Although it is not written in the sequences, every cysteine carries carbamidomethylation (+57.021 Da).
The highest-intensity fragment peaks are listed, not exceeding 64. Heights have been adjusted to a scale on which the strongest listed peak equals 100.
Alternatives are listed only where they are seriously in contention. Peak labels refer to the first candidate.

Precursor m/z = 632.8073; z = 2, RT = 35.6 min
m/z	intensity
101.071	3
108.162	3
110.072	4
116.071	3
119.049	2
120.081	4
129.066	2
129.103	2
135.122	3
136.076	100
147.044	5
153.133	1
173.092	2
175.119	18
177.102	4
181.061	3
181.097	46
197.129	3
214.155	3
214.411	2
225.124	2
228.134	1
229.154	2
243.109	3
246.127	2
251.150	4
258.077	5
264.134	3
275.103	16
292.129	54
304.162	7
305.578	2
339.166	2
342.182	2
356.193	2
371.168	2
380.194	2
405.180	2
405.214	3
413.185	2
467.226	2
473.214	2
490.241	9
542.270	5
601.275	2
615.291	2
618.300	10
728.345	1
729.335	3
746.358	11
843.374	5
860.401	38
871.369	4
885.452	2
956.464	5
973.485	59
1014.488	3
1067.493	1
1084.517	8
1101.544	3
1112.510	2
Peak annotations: 175.119 [y1 +R], 304.162 [y2 +E], 490.241 [y3 +W], 618.300 [y4 +Q], 746.358 [y5 +Q], 860.401 [y6 +N], 973.485 [y7 +I], 1101.544 [y8 +Q], 292.129 [b2 +YQ], 405.214 [b3 +I], 473.214 [y3-NH3], 601.275 [y4-NH3], 728.345 [y5-H2O], 729.335 [y5-NH3], 843.374 [y6-NH3], 956.464 [y7-NH3], 1084.517 [y8-NH3], 542.270 [y8-H2O++], 275.103 [b2-NH3], 264.134 [a2], 228.134 [int IN], 243.109 [int NQ], 356.193 [int QIN], 371.168 [int NQQ], 101.071 [Imm-Q], 136.076 [Imm-Y]
Peptide matches:
1. YQINQQWER | 99%
PTMs: none
Precursor mass error: +0.3 ppm
Intensity explained: 74%
Protein match: Fibronectin (Fn1, P11276)
Protein positions: 60-68
Organism: Mus musculus

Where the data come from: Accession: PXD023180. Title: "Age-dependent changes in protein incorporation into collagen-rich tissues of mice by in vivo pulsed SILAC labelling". organism=Mus musculus. Sample conditions: treatment: pulsed SILAC heavy lysine diet. The protease here was trypsin. Fragmentation = HCD.